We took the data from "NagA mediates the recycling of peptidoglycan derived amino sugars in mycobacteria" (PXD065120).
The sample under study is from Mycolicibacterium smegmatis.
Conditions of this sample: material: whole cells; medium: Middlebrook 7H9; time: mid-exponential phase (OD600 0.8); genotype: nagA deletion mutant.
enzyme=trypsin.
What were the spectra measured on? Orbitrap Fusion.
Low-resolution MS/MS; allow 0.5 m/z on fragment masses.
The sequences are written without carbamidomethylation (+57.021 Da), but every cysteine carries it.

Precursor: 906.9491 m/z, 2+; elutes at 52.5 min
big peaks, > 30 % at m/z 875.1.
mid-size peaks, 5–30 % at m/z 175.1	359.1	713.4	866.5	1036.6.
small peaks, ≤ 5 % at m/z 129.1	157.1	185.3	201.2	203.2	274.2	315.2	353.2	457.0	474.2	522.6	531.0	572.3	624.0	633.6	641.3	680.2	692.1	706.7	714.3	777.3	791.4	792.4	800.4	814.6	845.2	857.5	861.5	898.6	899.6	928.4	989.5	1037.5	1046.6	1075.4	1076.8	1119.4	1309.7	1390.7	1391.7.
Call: RM[+15.9949]SLTGDYLSAQDALR (highly likely, 90%)
Formula: C75H125N23O27S
Precursor mass error: +0.0 ppm
Backbone bonds with an ion: 2 of 15
Precursor neutral mass: 1811.884 Da
Peak assignments: [(175.1, "y1"), (359.1, "y3"), (157.1, "y1-H2O")]